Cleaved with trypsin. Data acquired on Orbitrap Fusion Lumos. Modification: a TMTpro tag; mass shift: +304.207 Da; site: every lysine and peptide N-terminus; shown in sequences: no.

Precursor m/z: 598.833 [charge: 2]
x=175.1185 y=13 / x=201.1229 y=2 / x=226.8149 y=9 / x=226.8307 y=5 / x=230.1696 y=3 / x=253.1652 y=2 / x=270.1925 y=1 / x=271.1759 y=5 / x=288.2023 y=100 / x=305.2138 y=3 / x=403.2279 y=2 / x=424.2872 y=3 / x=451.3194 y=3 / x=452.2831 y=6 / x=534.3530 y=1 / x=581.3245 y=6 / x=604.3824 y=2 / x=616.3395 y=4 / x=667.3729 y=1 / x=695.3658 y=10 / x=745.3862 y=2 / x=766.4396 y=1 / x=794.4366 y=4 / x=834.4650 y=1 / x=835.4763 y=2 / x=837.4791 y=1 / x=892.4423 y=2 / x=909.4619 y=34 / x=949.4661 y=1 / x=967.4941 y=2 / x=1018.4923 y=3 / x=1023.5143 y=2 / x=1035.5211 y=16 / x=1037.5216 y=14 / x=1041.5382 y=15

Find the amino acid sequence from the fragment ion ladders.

Charge 2+ and m/z 598.833 put the neutral mass of the precursor at 1195.651 Da.

y ladder (C-terminus first), start = water + proton (19.018):
y1 175.1185: +156.1007 = R
y2 288.2023: +113.0838 = L/I
y3 403.2279: +115.0256 = D
y5 616.3395: +213.1116 = a gap (could be G + R, or N + V, in either order)
y6 745.3862: +129.0467 = E
From: last y ion; to: whole peptide (MH+); difference: 451.27 = F with the terminal +304.21

Reading from the N-terminal end, the b series starts at a proton (1.007):
b1 452.2831: +451.2758 = F with the terminal +304.21
b2 581.3245: +129.0414 = E
b3 695.3658: +114.0413 = N
b4 794.4366: +99.0708 = V
b5 909.4619: +115.0253 = D
Whole peptide (MH+, less water) minus the last b ion: 269.19 = a gap (could be L/I + R, in either order)

FENVDIR matches; calculated mass 1195.652 Da. Note that the steps do not separate L from I.

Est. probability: 0.99
Fragment ions: 175.1185 (y1+), 270.1925 (y2-H2O+), 271.1759 (y2-NH3+), 288.2023 (y2+), 305.2138 (cleaved tag), 403.2279 (y3+), 424.2872 (a1+), 452.2831 (b1+), 581.3245 (b2+), 616.3395 (y5+), 667.3729 (a3+), 695.3658 (b3+), 745.3862 (y6+), 766.4396 (a4+), 794.4366 (b4+), 892.4423 (b5-NH3+), 909.4619 (b5+)